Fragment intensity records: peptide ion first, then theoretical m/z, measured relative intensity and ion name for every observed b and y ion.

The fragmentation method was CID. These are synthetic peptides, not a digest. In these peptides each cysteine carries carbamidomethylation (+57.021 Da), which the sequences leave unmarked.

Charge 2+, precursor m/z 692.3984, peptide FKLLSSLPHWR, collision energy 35
(276.171) 150 = b2
(354.701) 10 = y5++
(361.198) 70 = y2
(389.255) 150 = b3
(441.733) 40 = y7++
(498.257) 50 = y3
(502.339) 210 = b4
(554.817) 110 = y9++
(589.371) 100 = b5
(595.310) 999 = y4
(618.864) 70 = y10++
(676.403) 90 = b6
(708.394) 170 = y5
(789.487) 450 = b7
(795.426) 290 = y6
(882.458) 679 = y7
(886.540) 20 = b8
(995.542) 440 = y8
(1023.599) 70 = b9
(1108.626) 460 = y9
(1209.678) 70 = b10

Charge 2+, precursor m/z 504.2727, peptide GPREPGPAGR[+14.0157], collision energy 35
(189.135) 90 = y1
(246.156) 40 = y2
(269.143) 40 = b5++
(297.653) 10 = b6++
(311.183) 200 = b3
(317.193) 30 = y3
(346.180) 30 = b7++
(381.698) 10 = b8++
(410.209) 50 = b9++
(414.246) 70 = y4
(427.236) 250 = y8++
(440.225) 420 = b4
(471.267) 220 = y5
(475.762) 300 = y9++
(537.278) 40 = b5
(568.320) 999 = y6
(594.299) 80 = b6
(691.352) 20 = b7
(697.363) 180 = y7
(762.389) 90 = b8
(819.411) 300 = b9

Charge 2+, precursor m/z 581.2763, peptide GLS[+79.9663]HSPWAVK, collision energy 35
(171.113) 20 = b2
(246.181) 400 = y2
(281.605) 50 = b5++
(300.679) 20 = y5++
(317.218) 370 = y3
(338.111) 240 = b3
(412.724) 969 = y7++
(423.171) 10 = b7++
(458.689) 150 = b8++
(475.170) 260 = b4
(496.223) 889 = y8++
(503.298) 210 = y4
(508.223) 270 = b9++
(552.766) 500 = y9++
(562.202) 679 = b5
(600.350) 869 = y5
(659.255) 20 = b6
(687.382) 999 = y6
(824.441) 430 = y7
(845.334) 170 = b7
(916.371) 340 = b8
(991.440) 90 = y8
(1015.440) 819 = b9

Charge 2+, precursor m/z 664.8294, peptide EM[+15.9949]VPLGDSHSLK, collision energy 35
(277.085) 86 = b2
(376.154) 143 = b3
(477.256) 342 = y9++
(526.790) 86 = y10++
(571.320) 86 = y5
(600.308) 57 = y11++
(686.347) 29 = y6
(743.368) 171 = y7
(856.452) 29 = y8
(953.505) 999 = y9
(1052.573) 114 = y10

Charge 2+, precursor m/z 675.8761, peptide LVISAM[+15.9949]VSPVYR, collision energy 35
(213.160) 80 = b2
(326.244) 70 = b3
(338.182) 80 = y2
(413.276) 40 = b4
(437.251) 10 = y3
(469.742) 60 = y8++
(484.313) 70 = b5
(513.258) 50 = y9++
(534.303) 649 = y4
(569.800) 999 = y10++
(619.334) 60 = y11++
(621.336) 869 = y5
(631.348) 180 = b6
(720.404) 280 = y6
(730.417) 410 = b7
(817.449) 280 = b8
(867.439) 410 = y7
(938.476) 190 = y8
(1013.570) 60 = b10
(1025.508) 480 = y9
(1138.593) 140 = y10
(1176.633) 50 = b11

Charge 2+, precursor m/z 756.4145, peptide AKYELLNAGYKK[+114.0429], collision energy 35
(261.156) 290 = y1
(359.710) 10 = b6++
(363.203) 100 = b3
(389.251) 310 = y2
(397.711) 20 = y6++
(416.732) 20 = b7++
(452.250) 60 = b8++
(454.253) 20 = y7++
(480.761) 60 = b9++
(492.245) 120 = b4
(510.795) 20 = y8++
(552.314) 240 = y3
(562.293) 110 = b10++
(575.317) 140 = y9++
(605.329) 350 = b5
(609.336) 739 = y4
(626.340) 60 = b11++
(656.848) 250 = y10++
(680.373) 569 = y5
(718.413) 559 = b6
(720.896) 150 = y11++
(794.416) 999 = y6
(832.456) 150 = b7
(903.493) 270 = b8
(907.500) 919 = y7
(960.515) 110 = b9
(1020.584) 490 = y8
(1123.578) 310 = b10
(1149.626) 270 = y9
(1251.673) 410 = b11
(1312.690) 410 = y10

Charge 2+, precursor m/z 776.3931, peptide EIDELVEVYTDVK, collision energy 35
(246.181) 40 = y2
(358.161) 90 = b3
(361.208) 90 = y3
(362.697) 20 = y6++
(462.256) 270 = y4
(487.203) 90 = b4
(533.295) 20 = y9++
(597.816) 20 = y10++
(600.288) 190 = b5
(625.319) 699 = y5
(655.330) 60 = y11++
(699.356) 320 = b6
(711.872) 40 = y12++
(724.388) 320 = y6
(828.399) 150 = b7
(853.430) 999 = y7
(927.467) 300 = b8
(952.499) 779 = y8
(1065.583) 200 = y9
(1090.530) 190 = b9
(1191.578) 120 = b10
(1194.625) 50 = y10
(1306.605) 60 = b11
(1309.652) 180 = y11
(1405.673) 120 = b12

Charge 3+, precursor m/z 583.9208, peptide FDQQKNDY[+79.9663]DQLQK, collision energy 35
(263.103) 240 = b2
(275.171) 80 = y2
(316.174) 40 = y5++
(324.161) 10 = b5++
(381.182) 50 = b6++
(388.255) 100 = y3
(391.161) 100 = b3
(437.689) 50 = y6++
(438.696) 200 = b7++
(495.202) 120 = y7++
(516.314) 220 = y4
(519.220) 539 = b4
(552.224) 360 = y8++
(560.211) 200 = b8++
(616.271) 420 = y9++
(617.724) 140 = b9++
(631.341) 340 = y5
(647.315) 60 = b5
(680.301) 190 = y10++
(681.754) 220 = b10++
(738.296) 100 = b11++
(744.330) 529 = y11++
(761.358) 100 = b6
(801.843) 999 = y12++
(874.371) 200 = y6
(876.385) 30 = b7
(989.398) 80 = y7
(1103.441) 40 = y8
(1119.414) 10 = b8
(1234.441) 10 = b9

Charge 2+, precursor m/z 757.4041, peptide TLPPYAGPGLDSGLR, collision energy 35
(650.338) 999 = y13++
(871.463) 20 = y9
(1202.616) 10 = y12
(1299.669) 10 = y13

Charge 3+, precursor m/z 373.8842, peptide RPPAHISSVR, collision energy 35
(175.119) 50 = y1
(254.161) 30 = b2
(274.187) 10 = y2
(280.159) 829 = b5++
(281.171) 90 = y5++
(336.701) 370 = b6++
(349.701) 130 = y6++
(351.214) 20 = b3
(361.219) 150 = y3
(380.217) 50 = b7++
(422.251) 350 = b4
(423.733) 100 = b8++
(433.746) 40 = y8++
(448.251) 999 = y4
(473.267) 30 = b9++
(482.272) 120 = y9++
(559.310) 460 = b5
(561.336) 500 = y5
(866.484) 10 = y8

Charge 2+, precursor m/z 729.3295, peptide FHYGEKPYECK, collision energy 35
(285.135) 549 = b2
(307.143) 150 = y2
(430.208) 60 = b7++
(436.186) 20 = y3
(448.198) 330 = b3
(505.219) 20 = b4
(576.261) 10 = b9++
(587.266) 160 = y9++
(599.249) 40 = y4
(634.262) 200 = b5
(656.277) 270 = b10++
(696.302) 420 = y5
(762.357) 150 = b6
(824.397) 220 = y6
(953.440) 50 = y7
(1010.461) 559 = y8
(1022.473) 60 = b8
(1151.516) 310 = b9
(1173.525) 999 = y9
(1311.546) 50 = b10